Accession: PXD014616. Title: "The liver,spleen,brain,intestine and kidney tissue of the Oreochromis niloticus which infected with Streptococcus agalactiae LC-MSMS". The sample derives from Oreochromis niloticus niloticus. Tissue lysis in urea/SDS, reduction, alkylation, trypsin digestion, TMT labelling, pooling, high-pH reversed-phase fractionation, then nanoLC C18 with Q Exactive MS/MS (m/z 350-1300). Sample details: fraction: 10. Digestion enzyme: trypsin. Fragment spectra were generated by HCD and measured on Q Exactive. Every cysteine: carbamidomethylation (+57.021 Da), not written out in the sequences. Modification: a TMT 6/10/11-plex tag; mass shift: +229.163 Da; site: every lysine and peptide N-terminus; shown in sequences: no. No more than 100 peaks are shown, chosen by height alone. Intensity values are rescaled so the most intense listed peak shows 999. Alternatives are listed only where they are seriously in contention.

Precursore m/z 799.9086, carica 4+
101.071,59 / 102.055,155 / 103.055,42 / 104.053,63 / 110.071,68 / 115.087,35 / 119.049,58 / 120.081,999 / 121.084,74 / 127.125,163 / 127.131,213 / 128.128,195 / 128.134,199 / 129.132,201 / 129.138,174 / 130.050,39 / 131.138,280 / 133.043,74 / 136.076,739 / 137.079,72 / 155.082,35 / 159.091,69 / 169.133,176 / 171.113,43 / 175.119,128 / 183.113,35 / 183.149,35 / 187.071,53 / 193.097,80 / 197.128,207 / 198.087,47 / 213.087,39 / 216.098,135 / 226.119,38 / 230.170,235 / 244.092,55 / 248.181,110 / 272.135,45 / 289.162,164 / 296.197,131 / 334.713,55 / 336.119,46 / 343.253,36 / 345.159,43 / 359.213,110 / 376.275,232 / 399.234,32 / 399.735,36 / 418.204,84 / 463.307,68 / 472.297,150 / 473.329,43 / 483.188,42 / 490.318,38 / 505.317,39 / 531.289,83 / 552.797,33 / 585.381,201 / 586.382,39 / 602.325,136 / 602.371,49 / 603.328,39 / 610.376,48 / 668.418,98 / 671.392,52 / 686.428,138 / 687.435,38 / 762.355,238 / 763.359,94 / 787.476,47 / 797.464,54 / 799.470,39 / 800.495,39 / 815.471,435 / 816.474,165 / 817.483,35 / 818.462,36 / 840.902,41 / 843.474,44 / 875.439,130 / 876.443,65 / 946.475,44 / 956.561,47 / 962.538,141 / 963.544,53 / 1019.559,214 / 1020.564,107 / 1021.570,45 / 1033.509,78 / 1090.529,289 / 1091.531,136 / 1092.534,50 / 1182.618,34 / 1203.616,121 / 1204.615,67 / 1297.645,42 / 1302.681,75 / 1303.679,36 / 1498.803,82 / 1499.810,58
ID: ELLTEFGYDGENTPVVIGSALCALENR
Reliability: firm
Could also be: n/a
Mods: only the fixed ones; Share of listed intensity explained: 83%; Bond coverage: 22 of 26; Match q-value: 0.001; Protein: Elongation factor Tu (TUFM, A0A669BTQ8); Position in protein: 201-227; Order taken from the database: G10-T13, P14-V15
Assignments: 120.081 imm. F; 136.076 imm. Y; 815.471 b5+; 1090.529 y10+; 131.138 reporter ion; 762.355 y6+; 230.170 tag ion; 1019.559 b7+; 127.131 reporter ion; 197.128 internal PV; 585.381 b3+; 129.132 reporter ion; 128.134 reporter ion; 128.128 reporter ion; 169.133 internal PV-CO; 129.138 reporter ion; 816.474 b5+ M+1; 289.162 y2+; 127.125 reporter ion; 102.055 imm. E; 472.297 b2+; 962.538 b6+; 686.428 b4+; 1091.531 y10+ M+1; 602.325 y5+; 216.098 internal NT; 296.197 internal PVV; 875.439 y7+; 175.119 y1+; 1203.616 y11+; 359.213 b1+; 1020.564 b7+ M+1; 668.418 b4-H2O+; 763.359 y6+ M+1; 418.204 y3+; 531.289 y4+; 1498.803 y14+; 1033.509 y9+; 1302.681 y12+; 133.043 imm. C(cam); 121.084 imm. F M+1; 137.079 imm. Y M+1; 1204.615 y11+ M+1; 876.443 y7+ M+1; 1499.810 y14+ M+1; 244.092 internal EN; 797.464 b5-H2O+; 963.544 b6+ M+1; 187.071 internal GE; 1092.534 y10+ M+2; 198.087 internal NT-H2O; 787.476 a5+; 336.119 internal GYD; 272.135 y2-NH3+; 1021.570 b7+ M+2; 946.475 y8+; 171.113 internal IG; 345.159 internal ALC; 1297.645 b9+; 483.188 internal FGYD; 603.328 y5+ M+1; 586.382 b3+ M+1; 687.435 b4+ M+1; 1303.679 y12+ M+1; 817.483 b5+ M+2; 1182.618 b8+